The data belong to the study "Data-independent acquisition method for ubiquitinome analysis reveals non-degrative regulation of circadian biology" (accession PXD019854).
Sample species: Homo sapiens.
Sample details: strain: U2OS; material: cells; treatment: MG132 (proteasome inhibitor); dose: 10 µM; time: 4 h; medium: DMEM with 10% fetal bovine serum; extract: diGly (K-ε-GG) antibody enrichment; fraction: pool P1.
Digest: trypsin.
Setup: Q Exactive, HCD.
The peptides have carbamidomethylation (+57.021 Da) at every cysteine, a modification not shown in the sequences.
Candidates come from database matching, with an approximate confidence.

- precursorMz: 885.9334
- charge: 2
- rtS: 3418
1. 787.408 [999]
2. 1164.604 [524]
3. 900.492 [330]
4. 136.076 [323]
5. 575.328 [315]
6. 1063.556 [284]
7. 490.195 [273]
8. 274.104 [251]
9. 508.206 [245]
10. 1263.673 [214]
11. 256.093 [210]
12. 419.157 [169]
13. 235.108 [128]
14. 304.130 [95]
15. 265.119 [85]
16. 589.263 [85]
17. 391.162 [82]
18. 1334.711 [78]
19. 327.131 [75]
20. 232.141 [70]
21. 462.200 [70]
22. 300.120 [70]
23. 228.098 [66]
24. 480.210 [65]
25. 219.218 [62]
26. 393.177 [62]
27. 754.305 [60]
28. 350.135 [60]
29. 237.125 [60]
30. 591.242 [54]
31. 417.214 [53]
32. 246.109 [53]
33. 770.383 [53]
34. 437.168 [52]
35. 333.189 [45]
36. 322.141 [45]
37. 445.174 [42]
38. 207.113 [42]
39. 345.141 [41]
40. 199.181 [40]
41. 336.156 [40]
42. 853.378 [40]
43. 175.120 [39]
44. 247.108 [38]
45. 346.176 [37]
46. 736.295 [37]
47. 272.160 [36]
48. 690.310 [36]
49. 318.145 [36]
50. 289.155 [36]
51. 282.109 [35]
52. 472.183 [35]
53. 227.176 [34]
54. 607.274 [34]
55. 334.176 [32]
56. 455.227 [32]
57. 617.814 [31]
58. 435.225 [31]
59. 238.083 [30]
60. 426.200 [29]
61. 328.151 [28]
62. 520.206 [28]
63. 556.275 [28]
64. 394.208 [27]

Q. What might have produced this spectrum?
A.
- DGTYAVTYIPDK(gg)TGR (confidence 90%)

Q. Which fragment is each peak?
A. 136.08 imm. Y | 175.12 y1 | 207.11 YA-CO internal | 232.14 y2 | 235.11 YA internal | 237.13 TY-CO internal | 246.11 a3 | 247.11 TY-H2O internal | 256.09 b3-H2O | 265.12 TY internal | 272.16 AVT internal | 274.10 b3 | 304.13 GTY-H2O internal | 318.15 TYA-H2O internal | 322.14 GTY internal | 333.19 y3 | 334.18 YAV internal | 336.16 TYA internal | 393.18 GTYA internal | 419.16 b4-H2O | 435.23 TYAV internal | 437.17 b4 | 455.23 PDK(gg) internal | 480.21 a5 | 490.20 b5-H2O | 508.21 b5 | 556.28 PDK(gg)T internal | 575.33 y4 | 589.26 b6-H2O | 607.27 b6 | 690.31 b7-H2O | 787.41 y6 | 853.38 b8-H2O | 900.49 y7 | 1063.56 y8 | 1164.60 y9 | 1263.67 y10 | 1334.71 y11

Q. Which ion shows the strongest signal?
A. At m/z 787.408 the ion is y6, which denotes the last 6 residues (PDKTGR), charge 1+.

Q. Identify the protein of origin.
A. Filamin-B (FLNB, O75369), residues 1573 to 1587.

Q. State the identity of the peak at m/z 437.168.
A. The peak at m/z 437.168 is the ion b4, which here means the first 4 residues (DGTY), charge 1+.

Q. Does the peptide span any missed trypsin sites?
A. Missed sites: 0.